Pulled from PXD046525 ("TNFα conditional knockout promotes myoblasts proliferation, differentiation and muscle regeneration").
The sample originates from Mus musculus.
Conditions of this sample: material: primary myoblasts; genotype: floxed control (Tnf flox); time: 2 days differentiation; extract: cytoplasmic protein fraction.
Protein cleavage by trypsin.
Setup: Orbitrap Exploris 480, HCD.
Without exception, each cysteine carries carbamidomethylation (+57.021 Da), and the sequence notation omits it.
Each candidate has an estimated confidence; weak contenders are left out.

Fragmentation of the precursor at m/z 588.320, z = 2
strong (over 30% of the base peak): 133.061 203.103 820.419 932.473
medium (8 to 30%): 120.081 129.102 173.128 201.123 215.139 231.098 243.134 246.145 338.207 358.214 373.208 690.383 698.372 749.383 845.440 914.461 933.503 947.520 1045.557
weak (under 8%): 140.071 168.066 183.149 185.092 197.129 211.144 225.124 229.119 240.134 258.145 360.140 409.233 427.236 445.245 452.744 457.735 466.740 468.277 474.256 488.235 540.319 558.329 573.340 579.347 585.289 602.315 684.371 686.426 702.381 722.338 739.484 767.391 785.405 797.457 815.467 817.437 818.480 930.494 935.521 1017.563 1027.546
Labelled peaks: 373.208 (y3) | 474.256 (y4) | 602.315 (y5) | 749.383 (y6) | 820.419 (y7) | 933.503 (y8) | 243.134 (b2) | 702.381 (b6) | 129.102 (y1-H2O) | 258.145 (y2-H2O) | 585.289 (y5-NH3) | 225.124 (b2-H2O) | 338.207 (b3-H2O) | 684.371 (b6-H2O) | 215.139 (a2) | 120.081 (F immonium)
Best candidate: ELLAFQTPEK
Assignment confidence: very strong, 99%
Matched intensity: 30%; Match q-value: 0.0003; Taxon: Mus musculus; Measured neutral mass: 1174.625 Da